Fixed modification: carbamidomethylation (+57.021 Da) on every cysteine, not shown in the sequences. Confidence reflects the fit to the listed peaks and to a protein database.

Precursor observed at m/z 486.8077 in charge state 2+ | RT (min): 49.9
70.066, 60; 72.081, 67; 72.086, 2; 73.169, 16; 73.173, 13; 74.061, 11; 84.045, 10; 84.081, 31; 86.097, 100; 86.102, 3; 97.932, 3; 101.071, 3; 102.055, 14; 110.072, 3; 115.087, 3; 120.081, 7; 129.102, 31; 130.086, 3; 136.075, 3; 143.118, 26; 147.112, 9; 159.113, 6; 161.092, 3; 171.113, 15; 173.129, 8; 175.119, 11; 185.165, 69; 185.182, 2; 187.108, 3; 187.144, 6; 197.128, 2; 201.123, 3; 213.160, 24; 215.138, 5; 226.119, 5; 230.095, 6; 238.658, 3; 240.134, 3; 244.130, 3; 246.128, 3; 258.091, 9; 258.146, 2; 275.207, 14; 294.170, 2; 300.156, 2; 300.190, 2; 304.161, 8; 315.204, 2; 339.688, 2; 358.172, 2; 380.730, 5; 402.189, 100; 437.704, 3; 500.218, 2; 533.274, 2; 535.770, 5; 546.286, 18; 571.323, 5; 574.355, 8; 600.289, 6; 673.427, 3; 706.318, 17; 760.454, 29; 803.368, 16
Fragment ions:
imm. V	72.08
imm. K-NH3	84.08
imm. L/I	86.10
y_1-H2O	129.10
y_1-NH3	130.09
y_1	147.11
a_2	185.17
b_2	213.16
SVA-H2O internal	240.13
SVA internal	258.15
y_2	275.21
ALD internal	300.16
b_3	300.19
y_7(2+)	380.73
y_5	574.36
y_6	673.43
y_7	760.45
Leading candidate: LVSVALDKK, 0.95
Mods: none | Formula: C44H81N11O13 | Precursor mass error: -0.7 ppm | Share of listed intensity explained: 46% | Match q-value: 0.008 | Source protein: WD40 repeat-like protein (NEMVEDRAFT_v1g94209, A7RUR9) | Residues: 86-94 | Protein's organism: Nematostella vectensis

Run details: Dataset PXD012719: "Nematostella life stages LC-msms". Sample from Nematostella vectensis. The digestion used trypsin. Acquisition: HCD on Q Exactive.